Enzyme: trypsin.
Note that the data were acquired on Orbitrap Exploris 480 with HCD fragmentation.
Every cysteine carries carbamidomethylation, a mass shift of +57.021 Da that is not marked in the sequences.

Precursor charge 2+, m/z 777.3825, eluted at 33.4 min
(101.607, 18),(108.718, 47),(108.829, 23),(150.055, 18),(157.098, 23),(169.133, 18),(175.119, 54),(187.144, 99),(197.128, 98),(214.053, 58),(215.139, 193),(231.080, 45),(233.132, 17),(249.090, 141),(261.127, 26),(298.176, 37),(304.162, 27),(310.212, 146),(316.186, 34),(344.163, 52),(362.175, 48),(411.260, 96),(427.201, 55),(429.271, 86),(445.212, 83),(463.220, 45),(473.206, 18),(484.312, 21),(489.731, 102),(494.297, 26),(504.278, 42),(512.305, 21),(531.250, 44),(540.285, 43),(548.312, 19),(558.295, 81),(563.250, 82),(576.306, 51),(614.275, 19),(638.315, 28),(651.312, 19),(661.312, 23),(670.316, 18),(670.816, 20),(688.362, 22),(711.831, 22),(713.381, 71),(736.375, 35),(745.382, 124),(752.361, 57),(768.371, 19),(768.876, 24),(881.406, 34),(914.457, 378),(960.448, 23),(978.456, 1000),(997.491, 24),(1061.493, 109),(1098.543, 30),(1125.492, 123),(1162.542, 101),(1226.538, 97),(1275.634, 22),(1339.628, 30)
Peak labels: y1 = 175.119 | y2 = 304.162 | y4 = 504.278 | y5 = 651.312 | y6 = 752.361 | y7 = 881.406 | y8 = 978.456 | y8(2+) = 489.731 | y9 = 1125.492 | y9(2+) = 563.250 | y10 = 1226.538 | y11 = 1339.628 | y11(2+) = 670.316 | b2 = 215.139 | b4 = 429.271 | b5 = 576.306 | y6-CH4SO = 688.362 | y8-CH4SO = 914.457 | y8-H2O = 960.448 | y9-CH4SO = 1061.493 | y9-CH4SO(2+) = 531.250 | y10-CH4SO = 1162.542 | y11-CH4SO(2+) = 638.315 | y11-H2O(2+) = 661.312 | y12-H2O(2+) = 711.831 | b2-H2O = 197.128 | b3-H2O = 310.212 | b4-H2O = 411.260 | b5-CH4SO = 512.305 | b5-H2O = 558.295 | a2 = 187.144 | a5 = 548.312 | prec-CH4SO(2+) = 745.382 | prec-H2O(2+) = 768.371 | TM[Oxidation]-H2O internal = 231.080 | TM[Oxidation] internal = 249.090 | TLT-H2O internal = 298.176 | TLT internal = 316.186 | LTM[Oxidation]-H2O internal = 344.163 | LTM[Oxidation] internal = 362.175 | TLTM[Oxidation] internal = 463.220 | y11(2+) iso1 = 670.816 | prec-H2O(2+) iso1 = 768.876
Peptide: LTLTM[Oxidation]PETM[Oxidation]SIER
Match confidence: 99%
Mods: oxidation on M5 and oxidation on M9
Molecular formula: C64H112N16O24S2
Error: +1.8 ppm
Intensity explained: 85%
Neutral mass: 1552.750 Da